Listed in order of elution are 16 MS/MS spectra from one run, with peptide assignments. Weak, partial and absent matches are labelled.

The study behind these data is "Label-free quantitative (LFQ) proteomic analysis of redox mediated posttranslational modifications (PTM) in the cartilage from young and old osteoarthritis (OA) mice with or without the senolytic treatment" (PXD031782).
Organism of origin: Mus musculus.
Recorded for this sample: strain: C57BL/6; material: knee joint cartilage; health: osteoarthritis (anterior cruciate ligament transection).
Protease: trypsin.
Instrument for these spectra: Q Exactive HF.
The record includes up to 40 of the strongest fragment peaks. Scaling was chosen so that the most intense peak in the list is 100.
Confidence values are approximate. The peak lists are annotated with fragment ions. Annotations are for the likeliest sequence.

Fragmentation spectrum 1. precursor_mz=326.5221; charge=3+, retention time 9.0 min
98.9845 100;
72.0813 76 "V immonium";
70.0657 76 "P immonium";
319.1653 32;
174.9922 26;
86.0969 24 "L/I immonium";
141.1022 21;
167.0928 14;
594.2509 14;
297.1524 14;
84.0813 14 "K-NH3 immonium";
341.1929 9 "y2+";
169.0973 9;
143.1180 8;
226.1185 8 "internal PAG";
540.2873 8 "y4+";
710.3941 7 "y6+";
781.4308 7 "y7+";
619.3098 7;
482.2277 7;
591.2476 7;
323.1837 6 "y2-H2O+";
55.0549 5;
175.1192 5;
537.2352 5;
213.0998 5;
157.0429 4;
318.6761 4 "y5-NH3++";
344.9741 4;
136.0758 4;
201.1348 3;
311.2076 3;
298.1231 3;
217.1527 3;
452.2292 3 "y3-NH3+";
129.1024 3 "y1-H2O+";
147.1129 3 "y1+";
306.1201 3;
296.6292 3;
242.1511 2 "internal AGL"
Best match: VPAGLAQH[Carbamidomethyl]K
Conf.: leaning
Precursor neutral mass: 976.544 Da

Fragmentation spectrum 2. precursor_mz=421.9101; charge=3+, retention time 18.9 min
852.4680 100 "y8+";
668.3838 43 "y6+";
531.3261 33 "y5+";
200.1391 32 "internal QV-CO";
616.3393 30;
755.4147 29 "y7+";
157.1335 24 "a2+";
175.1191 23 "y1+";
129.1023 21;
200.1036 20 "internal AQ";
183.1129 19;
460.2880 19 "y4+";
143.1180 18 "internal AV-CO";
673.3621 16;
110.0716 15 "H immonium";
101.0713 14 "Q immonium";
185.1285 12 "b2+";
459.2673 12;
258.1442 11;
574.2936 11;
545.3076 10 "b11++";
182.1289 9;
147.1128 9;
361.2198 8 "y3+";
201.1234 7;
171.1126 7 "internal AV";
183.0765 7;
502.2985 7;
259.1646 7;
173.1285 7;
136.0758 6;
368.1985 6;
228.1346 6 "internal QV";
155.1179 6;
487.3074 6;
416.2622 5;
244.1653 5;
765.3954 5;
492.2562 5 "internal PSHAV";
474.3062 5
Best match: LAQVPSHAVVSR
Conf.: confident
Bond coverage: 8 of 11
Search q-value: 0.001
Protein: Lactotransferrin (Ltf, P08071)
Protein positions: 265-276
Species: Mus musculus
Precursor neutral mass: 1262.708 Da
Order not shown by the fragments: L1-A2, Q3-V4, V10-S11

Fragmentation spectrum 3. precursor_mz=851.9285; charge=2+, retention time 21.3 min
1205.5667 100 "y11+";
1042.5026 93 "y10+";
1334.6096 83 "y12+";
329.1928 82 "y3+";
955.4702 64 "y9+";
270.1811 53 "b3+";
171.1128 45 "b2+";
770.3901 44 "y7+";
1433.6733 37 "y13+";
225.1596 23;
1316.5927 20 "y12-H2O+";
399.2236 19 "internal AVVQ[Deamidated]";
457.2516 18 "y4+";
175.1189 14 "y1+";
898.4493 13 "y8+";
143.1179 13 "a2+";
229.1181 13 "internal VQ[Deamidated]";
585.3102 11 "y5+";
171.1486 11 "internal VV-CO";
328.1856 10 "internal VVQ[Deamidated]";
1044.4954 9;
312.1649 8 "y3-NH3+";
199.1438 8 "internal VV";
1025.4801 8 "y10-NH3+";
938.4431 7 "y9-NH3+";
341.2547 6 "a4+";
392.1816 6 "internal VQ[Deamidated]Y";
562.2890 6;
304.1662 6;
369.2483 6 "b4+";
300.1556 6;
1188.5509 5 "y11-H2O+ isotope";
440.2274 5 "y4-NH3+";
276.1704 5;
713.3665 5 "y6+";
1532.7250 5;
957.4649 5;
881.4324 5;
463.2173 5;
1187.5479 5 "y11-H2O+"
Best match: VAVVQ[Deamidated]YSGQGQQQPGR
Conf.: confident
Bond coverage: 13 of 15
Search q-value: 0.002
Protein: Collagen alpha-1(VI) chain (Col6a1, Q04857)
Protein positions: 870-885
Species: Mus musculus
Precursor neutral mass: 1701.842 Da
Order not shown by the fragments: V1-A2, P14-G15

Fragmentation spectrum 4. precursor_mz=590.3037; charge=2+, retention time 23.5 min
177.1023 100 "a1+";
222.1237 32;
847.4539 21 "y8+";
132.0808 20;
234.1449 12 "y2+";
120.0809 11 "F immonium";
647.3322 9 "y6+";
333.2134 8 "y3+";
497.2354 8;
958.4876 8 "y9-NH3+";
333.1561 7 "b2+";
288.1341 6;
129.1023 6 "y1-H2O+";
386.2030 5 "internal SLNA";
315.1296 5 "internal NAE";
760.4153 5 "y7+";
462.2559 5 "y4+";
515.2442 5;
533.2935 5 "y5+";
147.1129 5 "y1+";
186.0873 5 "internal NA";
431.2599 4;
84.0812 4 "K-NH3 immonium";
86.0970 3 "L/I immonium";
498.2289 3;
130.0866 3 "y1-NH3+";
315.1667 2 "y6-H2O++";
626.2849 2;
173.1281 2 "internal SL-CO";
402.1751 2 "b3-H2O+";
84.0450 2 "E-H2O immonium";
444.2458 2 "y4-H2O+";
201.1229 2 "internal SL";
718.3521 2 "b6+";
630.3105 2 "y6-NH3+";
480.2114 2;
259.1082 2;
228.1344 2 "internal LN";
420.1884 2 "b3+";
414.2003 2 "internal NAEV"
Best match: [Carbamidomethyl]-FQSLNAEVSK
Conf.: leaning
Precursor neutral mass: 1178.593 Da

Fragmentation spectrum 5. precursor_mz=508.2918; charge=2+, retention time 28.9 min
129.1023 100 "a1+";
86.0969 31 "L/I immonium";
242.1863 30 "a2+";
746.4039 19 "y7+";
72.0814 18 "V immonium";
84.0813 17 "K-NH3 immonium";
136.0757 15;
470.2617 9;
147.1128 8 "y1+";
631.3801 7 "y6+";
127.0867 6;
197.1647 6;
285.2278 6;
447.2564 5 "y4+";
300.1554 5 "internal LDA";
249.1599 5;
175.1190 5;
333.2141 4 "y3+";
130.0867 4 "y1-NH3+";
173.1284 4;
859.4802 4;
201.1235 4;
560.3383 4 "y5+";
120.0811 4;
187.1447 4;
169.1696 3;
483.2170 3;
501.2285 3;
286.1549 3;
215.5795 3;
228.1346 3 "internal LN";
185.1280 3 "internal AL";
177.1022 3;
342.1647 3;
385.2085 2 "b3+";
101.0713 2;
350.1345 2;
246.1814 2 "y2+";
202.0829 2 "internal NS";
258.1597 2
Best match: [Carbamidomethyl]-VLDALNSVK
Conf.: leaning
Precursor neutral mass: 1014.569 Da

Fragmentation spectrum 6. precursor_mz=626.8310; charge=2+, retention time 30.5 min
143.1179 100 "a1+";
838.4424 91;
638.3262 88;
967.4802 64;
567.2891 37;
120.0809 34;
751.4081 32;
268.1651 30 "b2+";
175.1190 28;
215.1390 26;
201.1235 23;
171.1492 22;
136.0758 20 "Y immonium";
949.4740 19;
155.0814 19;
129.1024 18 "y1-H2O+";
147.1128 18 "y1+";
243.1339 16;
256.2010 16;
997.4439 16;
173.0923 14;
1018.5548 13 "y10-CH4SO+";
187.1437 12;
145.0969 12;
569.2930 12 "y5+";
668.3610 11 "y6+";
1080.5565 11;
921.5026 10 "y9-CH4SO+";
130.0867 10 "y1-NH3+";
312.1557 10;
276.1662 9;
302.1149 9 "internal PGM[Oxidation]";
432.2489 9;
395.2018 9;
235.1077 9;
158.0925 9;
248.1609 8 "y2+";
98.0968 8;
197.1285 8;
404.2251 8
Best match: [Carbamidomethyl]-LPGM[Oxidation]LVASYTK
Conf.: tentative
Lower-ranked matches: [Carbamidomethyl]-LP[Oxidation]GMLVASYTK [doubtful]
Localization is not certain.
Precursor neutral mass: 1251.647 Da

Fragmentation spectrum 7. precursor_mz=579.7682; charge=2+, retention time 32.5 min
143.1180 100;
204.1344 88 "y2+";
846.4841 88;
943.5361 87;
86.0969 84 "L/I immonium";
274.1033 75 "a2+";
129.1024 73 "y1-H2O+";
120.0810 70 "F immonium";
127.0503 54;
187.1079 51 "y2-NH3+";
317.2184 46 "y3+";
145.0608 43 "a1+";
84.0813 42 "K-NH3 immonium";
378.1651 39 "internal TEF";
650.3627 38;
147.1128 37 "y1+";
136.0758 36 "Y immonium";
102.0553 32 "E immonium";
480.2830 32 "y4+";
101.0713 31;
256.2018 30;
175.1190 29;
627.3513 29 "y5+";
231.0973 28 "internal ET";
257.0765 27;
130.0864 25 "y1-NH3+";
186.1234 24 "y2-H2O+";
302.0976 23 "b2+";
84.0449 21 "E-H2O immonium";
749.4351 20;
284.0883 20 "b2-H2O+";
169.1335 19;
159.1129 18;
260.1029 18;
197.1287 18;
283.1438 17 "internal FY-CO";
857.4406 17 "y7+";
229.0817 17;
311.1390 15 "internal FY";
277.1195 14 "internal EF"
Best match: [Carbamidomethyl]-DETEFYLGK
Conf.: tentative
Lower-ranked matches: DE[Carbamidomethyl]TEFYLGK [doubtful]; D[Carbamidomethyl]ETEFYLGK [doubtful]
Localization is not certain.
Precursor neutral mass: 1157.522 Da

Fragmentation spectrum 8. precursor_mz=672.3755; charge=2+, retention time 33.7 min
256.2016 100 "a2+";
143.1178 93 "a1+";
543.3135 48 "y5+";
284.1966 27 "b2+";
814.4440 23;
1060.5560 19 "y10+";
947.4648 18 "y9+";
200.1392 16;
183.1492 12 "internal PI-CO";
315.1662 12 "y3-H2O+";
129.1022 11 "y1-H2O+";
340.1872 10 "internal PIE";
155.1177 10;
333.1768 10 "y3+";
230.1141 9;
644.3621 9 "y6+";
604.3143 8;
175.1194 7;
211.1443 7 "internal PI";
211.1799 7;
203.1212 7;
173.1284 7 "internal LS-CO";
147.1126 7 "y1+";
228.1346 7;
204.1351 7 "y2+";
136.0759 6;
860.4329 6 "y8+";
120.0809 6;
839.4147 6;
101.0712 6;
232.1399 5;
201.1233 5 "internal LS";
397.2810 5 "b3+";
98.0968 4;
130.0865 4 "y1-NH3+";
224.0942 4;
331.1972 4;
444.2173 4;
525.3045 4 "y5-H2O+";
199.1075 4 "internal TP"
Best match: [Carbamidomethyl]-LLLSSETPIEGK
Conf.: leaning
Precursor neutral mass: 1342.736 Da

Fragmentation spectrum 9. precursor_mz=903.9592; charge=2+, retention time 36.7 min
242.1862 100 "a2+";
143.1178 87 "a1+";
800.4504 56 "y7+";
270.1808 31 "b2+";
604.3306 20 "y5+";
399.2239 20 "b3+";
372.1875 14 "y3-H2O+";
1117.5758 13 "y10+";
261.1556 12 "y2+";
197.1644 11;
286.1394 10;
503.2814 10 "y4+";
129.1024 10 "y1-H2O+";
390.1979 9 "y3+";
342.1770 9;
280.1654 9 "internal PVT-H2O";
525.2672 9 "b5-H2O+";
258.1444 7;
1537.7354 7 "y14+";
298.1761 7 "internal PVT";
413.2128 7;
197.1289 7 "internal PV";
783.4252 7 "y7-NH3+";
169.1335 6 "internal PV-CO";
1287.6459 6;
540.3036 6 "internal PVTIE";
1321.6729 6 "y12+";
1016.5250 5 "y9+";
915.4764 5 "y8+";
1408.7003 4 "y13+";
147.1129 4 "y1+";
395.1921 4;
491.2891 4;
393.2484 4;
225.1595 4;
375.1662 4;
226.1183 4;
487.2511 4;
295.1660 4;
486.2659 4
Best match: [Carbamidomethyl]-LVESGFTTDPVTIENK
Conf.: leaning
Precursor neutral mass: 1805.904 Da

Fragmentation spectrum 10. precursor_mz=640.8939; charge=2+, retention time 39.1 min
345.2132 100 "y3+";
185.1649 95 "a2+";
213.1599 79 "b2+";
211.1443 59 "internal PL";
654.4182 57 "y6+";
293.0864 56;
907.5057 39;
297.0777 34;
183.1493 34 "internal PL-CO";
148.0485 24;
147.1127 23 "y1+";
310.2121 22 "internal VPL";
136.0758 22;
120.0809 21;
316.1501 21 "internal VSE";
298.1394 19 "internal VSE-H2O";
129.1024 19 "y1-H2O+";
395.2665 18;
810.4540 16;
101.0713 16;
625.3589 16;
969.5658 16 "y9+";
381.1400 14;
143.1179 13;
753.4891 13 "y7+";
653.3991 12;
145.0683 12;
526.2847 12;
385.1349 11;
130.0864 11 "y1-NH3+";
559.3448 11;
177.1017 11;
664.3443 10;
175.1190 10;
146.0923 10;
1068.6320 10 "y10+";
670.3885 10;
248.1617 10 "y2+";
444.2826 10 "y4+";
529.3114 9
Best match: VLVSEVPLVPTK
Conf.: confident
Bond coverage: 8 of 11
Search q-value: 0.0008
Protein: Titin (Ttn, A2ASS6)
Protein positions: 31418-31429
Species: Mus musculus
Precursor neutral mass: 1279.773 Da
Order not shown by the fragments: V1-L2, S4-E5, P7-L8

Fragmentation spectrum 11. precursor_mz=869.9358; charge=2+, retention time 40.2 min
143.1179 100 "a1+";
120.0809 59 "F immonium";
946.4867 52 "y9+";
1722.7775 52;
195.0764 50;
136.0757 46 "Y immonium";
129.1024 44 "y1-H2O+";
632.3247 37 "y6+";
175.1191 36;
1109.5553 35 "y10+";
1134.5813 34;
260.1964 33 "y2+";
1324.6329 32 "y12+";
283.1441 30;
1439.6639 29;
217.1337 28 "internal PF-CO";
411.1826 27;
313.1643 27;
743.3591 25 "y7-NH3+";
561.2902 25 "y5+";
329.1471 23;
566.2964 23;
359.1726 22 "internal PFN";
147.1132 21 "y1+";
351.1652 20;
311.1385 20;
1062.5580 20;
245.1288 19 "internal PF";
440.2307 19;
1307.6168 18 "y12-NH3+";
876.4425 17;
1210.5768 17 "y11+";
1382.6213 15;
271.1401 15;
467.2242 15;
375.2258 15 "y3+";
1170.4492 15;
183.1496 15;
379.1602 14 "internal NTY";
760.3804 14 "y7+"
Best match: [Carbamidomethyl]-LPFNTYSVQAGEDLK
Conf.: leaning
Precursor neutral mass: 1737.857 Da

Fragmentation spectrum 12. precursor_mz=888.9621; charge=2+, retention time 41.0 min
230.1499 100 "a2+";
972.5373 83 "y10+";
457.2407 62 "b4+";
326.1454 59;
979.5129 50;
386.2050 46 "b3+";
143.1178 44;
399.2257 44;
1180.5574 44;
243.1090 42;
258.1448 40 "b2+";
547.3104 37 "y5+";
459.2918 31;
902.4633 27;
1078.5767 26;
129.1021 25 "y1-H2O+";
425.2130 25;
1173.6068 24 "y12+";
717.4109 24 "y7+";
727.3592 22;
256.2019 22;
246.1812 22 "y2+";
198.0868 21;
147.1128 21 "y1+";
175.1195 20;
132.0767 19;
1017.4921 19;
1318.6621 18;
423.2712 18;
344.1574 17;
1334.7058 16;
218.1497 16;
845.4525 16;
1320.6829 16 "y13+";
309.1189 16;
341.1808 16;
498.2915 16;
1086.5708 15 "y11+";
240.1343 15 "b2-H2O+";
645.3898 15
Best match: [Carbamidomethyl]-SLQAFSNPSAGISVDVK
Conf.: leaning
Precursor neutral mass: 1775.910 Da

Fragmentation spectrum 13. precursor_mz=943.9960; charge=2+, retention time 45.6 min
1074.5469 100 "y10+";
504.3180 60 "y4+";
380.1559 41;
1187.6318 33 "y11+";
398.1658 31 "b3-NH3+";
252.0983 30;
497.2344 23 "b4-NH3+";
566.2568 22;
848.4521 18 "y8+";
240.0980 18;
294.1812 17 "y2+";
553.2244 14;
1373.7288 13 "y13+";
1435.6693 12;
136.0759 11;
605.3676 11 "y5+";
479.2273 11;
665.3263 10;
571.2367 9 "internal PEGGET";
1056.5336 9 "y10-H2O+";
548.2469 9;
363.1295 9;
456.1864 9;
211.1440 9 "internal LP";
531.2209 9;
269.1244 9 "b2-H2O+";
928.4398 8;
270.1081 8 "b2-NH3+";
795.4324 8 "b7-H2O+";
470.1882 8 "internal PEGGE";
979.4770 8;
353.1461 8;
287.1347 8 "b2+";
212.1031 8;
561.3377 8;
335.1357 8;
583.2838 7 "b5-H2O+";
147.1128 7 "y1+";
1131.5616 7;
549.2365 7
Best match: [Carbamidomethyl]-QTQVSVLPEGGETPLFK
Conf.: tentative
Precursor neutral mass: 1885.977 Da

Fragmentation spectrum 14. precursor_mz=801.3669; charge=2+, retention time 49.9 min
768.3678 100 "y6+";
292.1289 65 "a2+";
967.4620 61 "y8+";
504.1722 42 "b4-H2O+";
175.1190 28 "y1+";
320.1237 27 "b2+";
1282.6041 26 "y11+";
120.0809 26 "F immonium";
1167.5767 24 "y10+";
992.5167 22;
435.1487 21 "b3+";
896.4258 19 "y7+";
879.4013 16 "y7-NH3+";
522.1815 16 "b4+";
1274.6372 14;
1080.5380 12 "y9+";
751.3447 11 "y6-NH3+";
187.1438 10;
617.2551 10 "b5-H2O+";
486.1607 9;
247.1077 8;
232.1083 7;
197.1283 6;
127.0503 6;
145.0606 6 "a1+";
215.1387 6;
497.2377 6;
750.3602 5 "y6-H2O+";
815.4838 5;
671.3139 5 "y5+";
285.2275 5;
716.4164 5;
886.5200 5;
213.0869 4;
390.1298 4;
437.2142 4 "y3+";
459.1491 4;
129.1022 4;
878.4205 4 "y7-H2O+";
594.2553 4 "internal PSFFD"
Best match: [Carbamidomethyl]-DFDSLAQPSFFDR
Conf.: leaning
Precursor neutral mass: 1600.719 Da

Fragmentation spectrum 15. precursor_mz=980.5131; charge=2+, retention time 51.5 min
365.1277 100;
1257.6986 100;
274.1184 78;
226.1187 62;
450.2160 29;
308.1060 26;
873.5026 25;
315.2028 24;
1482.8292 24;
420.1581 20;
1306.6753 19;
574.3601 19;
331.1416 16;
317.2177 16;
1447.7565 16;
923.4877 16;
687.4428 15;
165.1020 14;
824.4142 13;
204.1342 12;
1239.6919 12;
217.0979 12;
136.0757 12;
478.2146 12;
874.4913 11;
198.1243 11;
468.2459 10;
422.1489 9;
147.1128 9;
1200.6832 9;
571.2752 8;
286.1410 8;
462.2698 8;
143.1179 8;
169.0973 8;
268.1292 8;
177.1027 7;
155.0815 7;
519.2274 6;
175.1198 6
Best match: unassigned
Precursor neutral mass: 1959.012 Da

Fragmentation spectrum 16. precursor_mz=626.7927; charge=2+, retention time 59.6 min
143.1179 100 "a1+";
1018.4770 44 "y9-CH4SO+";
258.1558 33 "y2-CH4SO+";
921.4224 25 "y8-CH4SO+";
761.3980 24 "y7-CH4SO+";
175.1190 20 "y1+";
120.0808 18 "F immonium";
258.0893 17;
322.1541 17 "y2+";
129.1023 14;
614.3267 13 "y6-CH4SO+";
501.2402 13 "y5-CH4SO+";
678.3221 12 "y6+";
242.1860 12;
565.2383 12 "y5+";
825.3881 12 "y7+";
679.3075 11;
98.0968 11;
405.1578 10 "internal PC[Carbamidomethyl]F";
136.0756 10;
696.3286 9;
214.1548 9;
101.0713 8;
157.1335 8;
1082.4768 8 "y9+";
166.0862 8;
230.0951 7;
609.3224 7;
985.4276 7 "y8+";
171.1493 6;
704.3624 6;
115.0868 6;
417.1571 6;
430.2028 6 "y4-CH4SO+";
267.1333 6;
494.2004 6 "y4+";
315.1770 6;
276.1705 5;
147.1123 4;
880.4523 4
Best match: [Carbamidomethyl]-IPC[Carbamidomethyl]FLAGDM[Oxidation]R
Conf.: fairly confident
Bond coverage: 8 of 9
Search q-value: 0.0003
Protein: Myeloperoxidase (Mpo, P11247)
Protein positions: 370-379
Species: Mus musculus
Precursor neutral mass: 1251.571 Da
Order not shown by the fragments: G7-D8